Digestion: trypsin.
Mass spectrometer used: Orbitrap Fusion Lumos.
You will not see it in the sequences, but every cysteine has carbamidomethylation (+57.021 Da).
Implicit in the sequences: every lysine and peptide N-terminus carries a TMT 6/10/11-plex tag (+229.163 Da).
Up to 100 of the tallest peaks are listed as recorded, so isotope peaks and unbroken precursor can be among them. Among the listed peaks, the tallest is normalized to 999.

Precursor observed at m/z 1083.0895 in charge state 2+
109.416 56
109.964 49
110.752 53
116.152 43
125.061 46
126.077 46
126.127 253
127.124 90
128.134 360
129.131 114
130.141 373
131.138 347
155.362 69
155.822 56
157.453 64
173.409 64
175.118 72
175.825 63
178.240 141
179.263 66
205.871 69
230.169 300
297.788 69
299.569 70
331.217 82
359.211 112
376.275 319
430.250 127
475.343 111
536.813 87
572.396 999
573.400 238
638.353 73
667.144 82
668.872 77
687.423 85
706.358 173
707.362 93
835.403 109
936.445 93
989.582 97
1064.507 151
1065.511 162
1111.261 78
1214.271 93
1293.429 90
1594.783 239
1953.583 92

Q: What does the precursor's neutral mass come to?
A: The neutral mass is 2164.164 Da, from (m/z − 1.00728) × 2.

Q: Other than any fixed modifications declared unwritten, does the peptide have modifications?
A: Nope.

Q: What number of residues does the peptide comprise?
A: It has 15 residues.

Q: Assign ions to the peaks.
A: 126.127 [reporter ion]; 127.124 [reporter ion]; 128.134 [reporter ion]; 129.131 [reporter ion]; 130.141 [reporter ion]; 131.138 [reporter ion]; 230.169 [intact tag]; 331.217 [a1]; 359.211 [b1]; 376.275 [y1]; 430.250 [b2]; 475.343 [y2]; 572.396 [y3]; 573.400 [y3+i]; 687.423 [y4]; 706.358 [b4]; 707.362 [b4+i]; 835.403 [b5]; 936.445 [b6]; 1064.507 [b7]; 1065.511 [b7+i]

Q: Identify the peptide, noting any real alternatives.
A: EAFEETQLTSLDPVK
Confidence in the match: 99%

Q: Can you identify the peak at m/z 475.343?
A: The m/z 475.343 peak is y2, meaning the last 2 residues (VK), charge 1+.

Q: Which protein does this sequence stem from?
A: pyridoxal 5'-phosphate synthase (PNPO, A0ABI8AJ43), residues 45 to 59.

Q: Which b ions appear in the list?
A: b1, b2, b4, b5, b6 and b7.